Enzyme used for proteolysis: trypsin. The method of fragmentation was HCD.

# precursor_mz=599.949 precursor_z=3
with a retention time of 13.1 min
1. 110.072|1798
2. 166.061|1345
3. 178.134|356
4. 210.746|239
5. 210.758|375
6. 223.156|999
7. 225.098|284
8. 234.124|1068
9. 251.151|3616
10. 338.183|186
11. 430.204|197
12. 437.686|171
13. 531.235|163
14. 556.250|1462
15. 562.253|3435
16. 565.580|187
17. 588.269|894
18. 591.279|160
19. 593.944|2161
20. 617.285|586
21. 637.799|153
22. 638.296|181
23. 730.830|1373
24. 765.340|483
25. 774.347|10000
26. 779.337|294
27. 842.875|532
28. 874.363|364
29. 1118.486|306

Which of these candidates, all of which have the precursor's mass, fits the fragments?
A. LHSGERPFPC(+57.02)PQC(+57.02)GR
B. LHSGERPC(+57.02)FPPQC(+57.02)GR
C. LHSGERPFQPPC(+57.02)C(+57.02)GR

Answer: A
The number of matched b and y ions is 11 for A, 9 for B and 9 for C.

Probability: 0.99
Ions assigned: 774.35 = y13^2, 251.15 = b2, 562.25 = y14^3, 593.94 = precursor-H2O^3, 110.07 = immonium H, 730.83 = y12^2, 223.16 = a2, 617.29 = y5, 842.88 = y14^2, 765.34 = y13-H2O^2, 874.36 = y7, 1118.49 = y9, 225.10 = internal HS, 430.20 = internal SGER, 338.18 = b3, 638.30 = y10^2 13C, 437.69 = y7^2, 591.28 = b10^2, 637.80 = y10^2